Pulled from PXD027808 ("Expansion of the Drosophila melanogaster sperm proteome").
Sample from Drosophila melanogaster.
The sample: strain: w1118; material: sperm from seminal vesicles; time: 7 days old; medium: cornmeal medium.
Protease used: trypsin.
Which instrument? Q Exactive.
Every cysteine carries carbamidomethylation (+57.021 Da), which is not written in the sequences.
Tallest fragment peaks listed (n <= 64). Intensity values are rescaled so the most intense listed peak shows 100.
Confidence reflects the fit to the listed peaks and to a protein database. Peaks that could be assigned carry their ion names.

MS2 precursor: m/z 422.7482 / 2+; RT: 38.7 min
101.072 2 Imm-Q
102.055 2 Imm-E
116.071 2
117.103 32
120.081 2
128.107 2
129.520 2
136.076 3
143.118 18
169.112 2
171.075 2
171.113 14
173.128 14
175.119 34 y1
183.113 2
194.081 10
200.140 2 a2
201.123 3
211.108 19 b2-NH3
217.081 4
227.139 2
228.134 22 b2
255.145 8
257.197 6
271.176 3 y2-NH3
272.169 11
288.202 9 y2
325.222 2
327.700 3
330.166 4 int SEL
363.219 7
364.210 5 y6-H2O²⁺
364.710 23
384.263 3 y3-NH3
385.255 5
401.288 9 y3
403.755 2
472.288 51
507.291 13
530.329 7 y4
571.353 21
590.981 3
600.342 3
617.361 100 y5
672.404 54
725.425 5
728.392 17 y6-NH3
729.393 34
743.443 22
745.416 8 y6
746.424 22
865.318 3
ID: VQSELLR
Estimated probability: 99%
Calculated mass: 843.4814 Da
Cleavages seen: 6 of 6
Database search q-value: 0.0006
Protein match: Dynein axonemal heavy chain 7 (Dhc36C, A0A6H2EJG3)
Position in protein: 412-418
Taxon: Drosophila melanogaster
Precursor neutral mass: 843.482 Da
Probable second peptide in the scan: VATVSLPR/2 at m/z 421.76, with b2 171.113, y2 272.169, y3 385.255, y4 472.288, y5 571.353, y6 672.404, y7 743.443